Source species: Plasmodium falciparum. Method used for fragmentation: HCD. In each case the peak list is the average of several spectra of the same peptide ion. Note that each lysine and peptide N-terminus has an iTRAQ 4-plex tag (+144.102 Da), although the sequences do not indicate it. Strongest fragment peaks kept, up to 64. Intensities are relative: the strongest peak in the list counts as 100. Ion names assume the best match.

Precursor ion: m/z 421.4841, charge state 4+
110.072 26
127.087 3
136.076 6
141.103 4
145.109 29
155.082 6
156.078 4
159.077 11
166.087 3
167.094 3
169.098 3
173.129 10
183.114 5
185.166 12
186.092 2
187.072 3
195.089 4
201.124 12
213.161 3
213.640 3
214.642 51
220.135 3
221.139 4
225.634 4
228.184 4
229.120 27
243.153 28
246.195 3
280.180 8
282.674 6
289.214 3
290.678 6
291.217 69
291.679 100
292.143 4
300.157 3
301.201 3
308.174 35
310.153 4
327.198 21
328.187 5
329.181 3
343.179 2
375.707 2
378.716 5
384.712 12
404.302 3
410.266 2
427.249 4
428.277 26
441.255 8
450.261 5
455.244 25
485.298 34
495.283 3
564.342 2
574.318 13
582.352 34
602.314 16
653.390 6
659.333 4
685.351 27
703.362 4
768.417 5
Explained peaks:
- y1 +K, 291.22
- y2 +H, 428.28
- y2++, 214.64
- y3 +G, 485.30
- y3++, 243.15
- y4 +P, 582.35
- y4++, 291.68
- y5 +A, 653.39
- y5++, 327.20
- y6 +D, 768.42
- y6++, 384.71
- y7++ +I, 441.26
- b1 +Y, 308.17
- b2 +F, 455.24
- b3 +F, 602.31
- b4 +T, 703.36
- y2-H2O, 410.27
- y4-H2O, 564.34
- y6-H2O++, 375.71
- b4-H2O, 685.35
- a1, 280.18
- a2, 427.25
- a3, 574.32
- int. PG-CO, 127.09
- int. AP-CO, 141.10
- int. PG, 155.08
- int. DA-CO, 159.08
- int. GH-CO, 167.09
- int. AP, 169.10
- int. TV-CO, 173.13
- int. TV-H2O, 183.11
- int. VI-CO, 185.17
- int. DA, 187.07
- int. GH, 195.09
- int. TV, 201.12
- int. VI, 213.16
- int. ID, 229.12
- int. PGH, 292.14
- int. IDA, 300.16
- int. VID, 328.19
- immonium H, 110.07
- immonium Y, 136.08
- whole tag, 145.11
Peptide call: YFFTVIDAPGHK 0.99
PTMs: only the fixed ones
Chemical formula: C76[13C]6H119N17[15N]2O19
Calculated monoisotopic mass: 1681.9072 Da
Intensity explained: 90%
Backbone bonds with an ion: 11 of 11
Order not fixed by the main ion series: none